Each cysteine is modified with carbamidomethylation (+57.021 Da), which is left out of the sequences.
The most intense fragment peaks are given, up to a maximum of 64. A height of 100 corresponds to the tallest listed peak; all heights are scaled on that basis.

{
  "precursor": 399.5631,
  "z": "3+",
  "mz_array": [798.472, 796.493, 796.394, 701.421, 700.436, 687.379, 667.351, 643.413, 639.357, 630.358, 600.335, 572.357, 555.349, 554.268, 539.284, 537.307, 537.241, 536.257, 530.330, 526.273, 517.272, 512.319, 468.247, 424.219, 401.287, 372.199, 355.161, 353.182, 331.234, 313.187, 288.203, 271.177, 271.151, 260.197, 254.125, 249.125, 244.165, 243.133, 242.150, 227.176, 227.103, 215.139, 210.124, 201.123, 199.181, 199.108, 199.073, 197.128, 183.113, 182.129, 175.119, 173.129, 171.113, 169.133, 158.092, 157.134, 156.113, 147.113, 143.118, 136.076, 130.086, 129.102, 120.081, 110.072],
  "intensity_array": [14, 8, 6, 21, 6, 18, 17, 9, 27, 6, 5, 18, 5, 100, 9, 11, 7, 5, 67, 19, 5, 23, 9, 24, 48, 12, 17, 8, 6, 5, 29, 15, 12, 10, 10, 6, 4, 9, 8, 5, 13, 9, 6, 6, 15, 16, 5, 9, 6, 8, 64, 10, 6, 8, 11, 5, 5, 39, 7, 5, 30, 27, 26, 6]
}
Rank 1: NREPGLELLR 0.99
Intensity explained: 58%; Bond coverage: 7 of 9; Residues the ladder does not order: N1-R2, E3-P4
Marked peaks:
554.268 → b5
530.330 → y4
175.119 → y1
401.287 → y3
288.203 → y2
639.357 → a6
512.319 → y4-H2O
526.273 → a5
667.351 → b6
199.108 → EP-CO internal
199.181 → LL-CO internal
271.177 → y2-NH3
227.103 → EP internal
271.151 → b2
372.199 → a3
158.092 → y1-NH3
254.125 → b2-NH3
643.413 → y5
243.133 → LE internal
215.139 → LE-CO internal
143.118 → GL-CO internal
537.241 → b5-NH3
700.436 → y6
171.113 → GL internal
796.394 → b7
249.125 → b4++
536.257 → b5-H2O
227.176 → LL internal

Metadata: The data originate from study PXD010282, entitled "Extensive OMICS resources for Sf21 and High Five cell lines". Species in the dataset: Spodoptera frugiperda and Trichoplusia ni. The digesting enzyme was trypsin. Charge deconvolution was applied to those fragments whose charge was readable.